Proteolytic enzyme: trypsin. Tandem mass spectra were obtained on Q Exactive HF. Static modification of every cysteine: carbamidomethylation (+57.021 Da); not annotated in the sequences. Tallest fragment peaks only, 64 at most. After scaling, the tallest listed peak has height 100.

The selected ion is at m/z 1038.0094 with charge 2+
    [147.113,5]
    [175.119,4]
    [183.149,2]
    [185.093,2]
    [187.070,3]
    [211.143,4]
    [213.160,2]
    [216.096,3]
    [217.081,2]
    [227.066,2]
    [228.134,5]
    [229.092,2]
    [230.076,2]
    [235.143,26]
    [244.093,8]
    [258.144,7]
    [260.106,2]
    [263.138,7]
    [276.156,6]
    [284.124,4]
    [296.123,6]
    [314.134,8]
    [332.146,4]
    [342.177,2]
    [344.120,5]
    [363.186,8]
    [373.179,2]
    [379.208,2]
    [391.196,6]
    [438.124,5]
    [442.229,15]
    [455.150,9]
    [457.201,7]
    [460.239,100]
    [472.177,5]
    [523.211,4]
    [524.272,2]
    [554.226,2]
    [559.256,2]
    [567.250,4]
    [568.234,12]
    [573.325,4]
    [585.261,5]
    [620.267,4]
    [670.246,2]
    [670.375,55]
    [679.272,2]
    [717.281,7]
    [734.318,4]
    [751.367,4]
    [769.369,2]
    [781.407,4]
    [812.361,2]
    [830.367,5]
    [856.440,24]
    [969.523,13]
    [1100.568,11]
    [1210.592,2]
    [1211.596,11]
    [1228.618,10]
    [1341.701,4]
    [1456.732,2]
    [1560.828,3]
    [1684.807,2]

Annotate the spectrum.
147.113 = y1, 276.156 = y2, 363.186 = y3, 460.239 = y4, 573.325 = y5, 670.375 = y6, 856.440 = y8, 969.523 = y9, 1100.568 = y10, 1228.618 = y11, 1341.701 = y12, 1684.807 = y15, 263.138 = b2, 391.196 = b3, 620.267 = b5, 734.318 = b6, 258.144 = y2-H2O, 442.229 = y4-H2O, 781.407 = y7-H2O, 1211.596 = y11-NH3, 717.281 = b6-NH3, 830.367 = b7-NH3, 235.143 = a2, 183.149 = PL-CO internal, 185.093 = PS internal, 187.070 = GE internal, 211.143 = PL internal, 216.096 = QD-CO internal, 217.081 = SE internal, 228.134 = VQ internal, 229.092 = NN internal, 230.076 = DN internal, 244.093 = QD internal, 260.106 = QM internal, 284.124 = GEP internal, 296.123 = PSE-H2O internal, 314.134 = PSE internal, 342.177 = NNI internal, 344.120 = DNN internal, 457.201 = VQDN internal, 472.177 = QDNN internal, 524.272 = PLPSE internal

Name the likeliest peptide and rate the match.
YVQDNNIQMLGEPLPSEK, 99%

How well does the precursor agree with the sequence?
The theoretical m/z is 1038.0093, which gives an error of +0.1 ppm.

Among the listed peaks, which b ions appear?
b2, b3, b5 and b6.

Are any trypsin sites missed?
Zero.

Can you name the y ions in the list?
y1, y2, y3, y4, y5, y6, y8, y9, y10, y11, y12 and y15.